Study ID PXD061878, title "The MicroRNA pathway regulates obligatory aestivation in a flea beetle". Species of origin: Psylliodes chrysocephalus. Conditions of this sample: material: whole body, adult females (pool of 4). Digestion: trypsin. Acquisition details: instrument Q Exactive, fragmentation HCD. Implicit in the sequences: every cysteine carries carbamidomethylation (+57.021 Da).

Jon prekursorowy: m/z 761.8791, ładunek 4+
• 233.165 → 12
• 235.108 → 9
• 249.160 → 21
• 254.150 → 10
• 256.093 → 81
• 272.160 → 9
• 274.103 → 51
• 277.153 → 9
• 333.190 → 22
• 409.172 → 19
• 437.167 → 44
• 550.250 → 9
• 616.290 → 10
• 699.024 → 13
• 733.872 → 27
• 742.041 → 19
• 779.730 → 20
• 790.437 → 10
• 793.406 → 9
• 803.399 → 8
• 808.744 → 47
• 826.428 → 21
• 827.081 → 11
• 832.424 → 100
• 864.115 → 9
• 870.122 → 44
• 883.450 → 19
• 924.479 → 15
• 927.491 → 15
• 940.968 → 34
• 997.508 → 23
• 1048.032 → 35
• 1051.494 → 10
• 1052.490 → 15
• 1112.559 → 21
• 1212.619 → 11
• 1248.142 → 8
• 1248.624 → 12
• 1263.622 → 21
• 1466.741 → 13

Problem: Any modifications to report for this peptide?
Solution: No modification to report.

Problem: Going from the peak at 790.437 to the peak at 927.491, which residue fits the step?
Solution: Gap 137.054: histidine (H), residue mass 137.059.

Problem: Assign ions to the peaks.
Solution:
- y8, 790.44
- y9, 927.49
- y14, 1466.74
- y14++, 733.87
- y16++, 826.43
- y17++, 883.45
- y18++, 940.97
- y19++, 997.51
- y20++, 1048.03
- y20+++, 699.02
- y21++, 1112.56
- y21+++, 742.04
- y22+++, 779.73
- y23++, 1212.62
- y23+++, 808.74
- y24++, 1248.14
- y24+++, 832.42
- y25+++, 870.12
- y26+++, 924.48
- b3, 274.10
- b4, 437.17
- b5, 550.25
- b10, 1051.49
- b3-H2O, 256.09
- b8-H2O, 803.40
- a4, 409.17
- internal-AY, 235.11
- internal-YI-CO, 249.16
- internal-IAS-H2O, 254.15
- internal-IAS, 272.16
- internal-YI, 277.15

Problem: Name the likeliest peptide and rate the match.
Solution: DSAYIASLETLDNGKPYAHAHGDLATSVK [0.99]

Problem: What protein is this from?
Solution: Aldehyde dehydrogenase domain-containing protein (PSYICH_LOCUS13986, A0A9P0GKG8), residues 112 to 140.

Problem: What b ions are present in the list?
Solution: b3, b4, b5 and b10.

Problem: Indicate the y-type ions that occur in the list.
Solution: y8, y9, y14, y16, y17, y18, y19, y20, y21, y22, y23, y24, y25 and y26.

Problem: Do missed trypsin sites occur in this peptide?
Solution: No missed cleavages.